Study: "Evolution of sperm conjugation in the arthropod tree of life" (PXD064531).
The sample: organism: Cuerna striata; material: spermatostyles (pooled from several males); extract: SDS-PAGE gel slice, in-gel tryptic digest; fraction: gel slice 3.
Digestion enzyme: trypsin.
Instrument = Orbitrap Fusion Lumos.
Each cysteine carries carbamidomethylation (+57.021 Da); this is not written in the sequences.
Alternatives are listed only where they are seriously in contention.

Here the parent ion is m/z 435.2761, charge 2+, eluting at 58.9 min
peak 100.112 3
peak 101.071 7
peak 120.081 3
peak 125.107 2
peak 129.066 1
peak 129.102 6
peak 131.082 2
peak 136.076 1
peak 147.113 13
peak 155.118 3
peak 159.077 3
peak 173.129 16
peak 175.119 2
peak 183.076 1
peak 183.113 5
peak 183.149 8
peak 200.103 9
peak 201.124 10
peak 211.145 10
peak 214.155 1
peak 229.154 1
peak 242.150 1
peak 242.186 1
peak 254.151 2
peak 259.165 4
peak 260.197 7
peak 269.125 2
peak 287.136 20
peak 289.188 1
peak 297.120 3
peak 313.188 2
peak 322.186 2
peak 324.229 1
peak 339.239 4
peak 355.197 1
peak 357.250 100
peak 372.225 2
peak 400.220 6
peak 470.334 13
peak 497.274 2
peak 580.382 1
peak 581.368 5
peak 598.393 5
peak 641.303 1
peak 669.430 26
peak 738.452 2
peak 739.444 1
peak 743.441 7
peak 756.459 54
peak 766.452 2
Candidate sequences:
1) LSAQIPLK - 99%
Modifications: none
Molecular formula: C40H72N10O11
Theoretical neutral mass: 868.5382 Da
Share of listed intensity explained: 89%
Backbone bonds with an ion: 7 of 7
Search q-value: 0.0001
Precursor neutral mass: 868.538 Da
Residues the ladder does not order: none
Annotated peaks: 101.071 -> immonium Q | 129.102 -> y1-H2O | 131.082 -> int(SA-CO) | 147.113 -> y1 | 159.077 -> int(SA) | 173.129 -> a2 | 183.113 -> b2-H2O | 183.149 -> int(IP-CO) | 200.103 -> int(AQ) | 201.124 -> b2 | 211.145 -> int(IP) | 214.155 -> int(QI-CO) | 242.150 -> int(QI) | 242.186 -> y2-H2O | 254.151 -> b3-H2O | 260.197 -> y2 | 269.125 -> int(SAQ-H2O) | 287.136 -> int(SAQ) | 313.188 -> int(AQI) | 324.229 -> int(IPL) | 339.239 -> y3-H2O | 357.250 -> y3 | 372.225 -> a4 | 400.220 -> b4 | 470.334 -> y4 | 581.368 -> y5-NH3 | 598.393 -> y5 | 669.430 -> y6 | 738.452 -> y7-H2O | 756.459 -> y7